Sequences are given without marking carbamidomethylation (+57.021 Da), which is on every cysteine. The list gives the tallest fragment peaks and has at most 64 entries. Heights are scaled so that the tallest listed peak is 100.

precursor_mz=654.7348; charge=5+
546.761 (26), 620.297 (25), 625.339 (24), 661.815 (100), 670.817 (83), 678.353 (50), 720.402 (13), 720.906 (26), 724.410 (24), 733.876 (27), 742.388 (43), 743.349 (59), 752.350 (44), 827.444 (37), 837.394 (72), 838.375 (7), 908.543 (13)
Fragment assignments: 546.761 b_9++, 620.297 b_10++, 661.815 b_11-H2O++, 670.817 b_11++, 678.353 y_10++, 733.876 y_11-NH3++, 742.388 y_11++, 743.349 b_12-H2O++, 752.350 b_12++, 827.444 y_13++, 837.394 b_14++
Interpretation: AINHERDQQFTYLGLQTLYDRYFIHK
Chance of being right: 0.90
Competing matches: nothing close
Modifications: none
Matched intensity: 84%
Backbone bonds with an ion: 8 of 25
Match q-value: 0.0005
Protein's organism: Pseudomonas putida
Residues whose order the peaks leave open: A1-Q9, T17-K26

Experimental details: The sample derives from Pseudomonas putida KT2440. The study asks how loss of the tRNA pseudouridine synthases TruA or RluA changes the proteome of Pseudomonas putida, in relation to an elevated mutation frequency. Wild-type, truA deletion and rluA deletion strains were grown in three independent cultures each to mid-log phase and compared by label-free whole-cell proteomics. Sample details: strain: PaW85 (KT2440 isogenic); material: whole cells; genotype: wild type; medium: M9 glucose + casamino acids; time: mid-log phase. For digestion, trypsin was used. Spectra from LTQ Orbitrap XL.